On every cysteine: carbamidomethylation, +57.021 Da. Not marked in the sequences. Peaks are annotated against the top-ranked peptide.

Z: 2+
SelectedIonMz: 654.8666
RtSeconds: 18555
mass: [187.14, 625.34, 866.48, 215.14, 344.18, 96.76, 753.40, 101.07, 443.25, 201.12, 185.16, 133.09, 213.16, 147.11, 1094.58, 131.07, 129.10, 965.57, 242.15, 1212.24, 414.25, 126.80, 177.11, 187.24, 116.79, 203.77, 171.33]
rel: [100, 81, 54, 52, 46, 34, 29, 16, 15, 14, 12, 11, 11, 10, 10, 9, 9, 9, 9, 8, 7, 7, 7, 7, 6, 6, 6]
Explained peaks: 414.25: y4, 625.34: y6 +PN, 753.40: y7 +Q, 866.48: y8 +L, 965.57: y9 +V, 1094.58: y10 +E, 215.14: b2 +TI, 344.18: b3 +E, 443.25: b4 +V, 187.14: a2, 185.16: int. VL-CO, 213.16: int. VL, 242.15: int. LQ, 101.07: imm. Q
Peptide matches:
  TIEVLQPNPAAR, almost certain, 99%
Mass error: -0.8 ppm; Matched intensity: 77%; From protein: Endophilin-A (TRIADDRAFT_22026, B3RRQ8); Location: 54-65; Order taken from the database: T1-I2, P7-N8, P9-R12

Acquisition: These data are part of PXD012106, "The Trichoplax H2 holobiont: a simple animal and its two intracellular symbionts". The sample originates from Trichoplax sp. H2. Protease: trypsin. Fragmentation: HCD; instrument: Q Exactive.